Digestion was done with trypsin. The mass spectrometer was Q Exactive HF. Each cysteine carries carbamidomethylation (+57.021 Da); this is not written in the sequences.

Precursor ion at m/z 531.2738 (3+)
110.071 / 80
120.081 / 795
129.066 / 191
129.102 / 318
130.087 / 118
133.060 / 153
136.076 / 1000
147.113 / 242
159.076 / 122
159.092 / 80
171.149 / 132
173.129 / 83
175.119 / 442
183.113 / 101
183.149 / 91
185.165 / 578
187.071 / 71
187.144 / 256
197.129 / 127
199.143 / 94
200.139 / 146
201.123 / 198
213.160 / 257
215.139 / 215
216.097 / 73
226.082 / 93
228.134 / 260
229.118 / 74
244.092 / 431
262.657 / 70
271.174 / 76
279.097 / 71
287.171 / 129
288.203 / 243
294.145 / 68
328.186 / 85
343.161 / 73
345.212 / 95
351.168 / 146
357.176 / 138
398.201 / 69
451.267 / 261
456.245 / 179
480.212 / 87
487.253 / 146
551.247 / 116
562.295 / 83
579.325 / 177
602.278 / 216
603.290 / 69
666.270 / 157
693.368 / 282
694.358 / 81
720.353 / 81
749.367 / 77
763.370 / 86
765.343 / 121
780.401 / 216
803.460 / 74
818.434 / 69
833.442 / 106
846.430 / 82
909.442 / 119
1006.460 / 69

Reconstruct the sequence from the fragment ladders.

Precursor record: m/z 531.2738 | charge 3+ | neutral mass 1590.800 Da.

y series, read from the C-terminus, beginning at water plus a proton (19.018):
y1 175.119: +156.101 = R
y2 288.203: +113.084 = L/I
y3 451.267: +163.064 = Y
y4 579.325: +128.058 = Q
y5 693.368: +114.043 = N
y6 780.401: +87.033 = S
y7 909.442: +129.041 = E
From the last y ion up to MH+: 682.36 = an unread stretch

b series, reading in from the N-terminus, initial value a proton (1.007):
b2 213.160: +212.153 = a gap, perhaps L/I + V
b3 328.186: +115.026 = D
b4 456.245: +128.059 = Q

The complement of y 909.442 lies 227.13 from b 456.245: a gap, perhaps A + R, or L/I + N, or Q + V

Sequence with mass gaps: <212.153>DQ<227.13>ESNQYLR. Mass does not tell L from I, so L stands for either.

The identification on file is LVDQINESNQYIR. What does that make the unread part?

212.153 Da is LV, whose residues add up to 212.152.
227.13 Da is IN, whose residues add up to 227.127.
The peptide's calculated mass is 1590.800 Da.

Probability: 99%
Peak annotations:
mz,ion
136.08,imm Y
185.17,a2
175.12,y1
693.37,y5
451.27,y3
213.16,b2
288.20,y2
780.40,y6
456.25,b4
579.33,y4
357.18,int. DQI
909.44,y7
763.37,y6-NH3
328.19,b3
562.30,y4-NH3
271.17,y2-NH3
343.16,int. VDQ
1006.46,y8-NH3